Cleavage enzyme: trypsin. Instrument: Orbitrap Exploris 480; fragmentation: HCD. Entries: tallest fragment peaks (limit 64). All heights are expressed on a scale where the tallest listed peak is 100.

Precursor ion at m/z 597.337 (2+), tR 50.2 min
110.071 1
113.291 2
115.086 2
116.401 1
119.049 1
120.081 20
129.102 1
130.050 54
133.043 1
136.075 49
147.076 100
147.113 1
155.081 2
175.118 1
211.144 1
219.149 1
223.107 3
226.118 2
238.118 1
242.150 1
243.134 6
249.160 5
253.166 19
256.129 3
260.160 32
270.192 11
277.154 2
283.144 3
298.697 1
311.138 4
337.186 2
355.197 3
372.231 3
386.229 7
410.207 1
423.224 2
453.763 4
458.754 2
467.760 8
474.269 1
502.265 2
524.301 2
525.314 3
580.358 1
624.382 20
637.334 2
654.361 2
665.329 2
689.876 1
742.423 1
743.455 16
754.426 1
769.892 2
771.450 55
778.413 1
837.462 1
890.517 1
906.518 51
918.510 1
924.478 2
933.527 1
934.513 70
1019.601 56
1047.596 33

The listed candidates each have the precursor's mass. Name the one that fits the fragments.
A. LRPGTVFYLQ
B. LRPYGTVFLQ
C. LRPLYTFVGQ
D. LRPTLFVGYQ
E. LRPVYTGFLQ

(A)

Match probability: 99%
Peak identities: 120.08 immonium F, 130.05 y1-NH3, 136.08 immonium Y, 147.08 y1, 155.08 int PG, 238.12 int PGT-H2O, 242.15 y2-H2O, 243.13 y2-NH3, 249.16 int YL-CO, 253.17 b2-NH3, 256.13 int PGT, 260.16 y2, 270.19 b2, 277.15 int YL, 283.14 int FY-CO, 311.14 int FY, 355.20 int PGTV, 386.23 b7^2, 410.21 int VFY, 423.22 y3, 458.75 b8-H2O^2, 467.76 b8^2, 502.27 int PGTVF, 524.30 b9^2, 525.31 b5, 624.38 b6, 665.33 int PGTVFY, 743.46 a7, 754.43 b7-NH3, 771.45 b7, 906.52 a8, 924.48 y8, 934.51 b8, 1019.60 a9, 1047.60 b9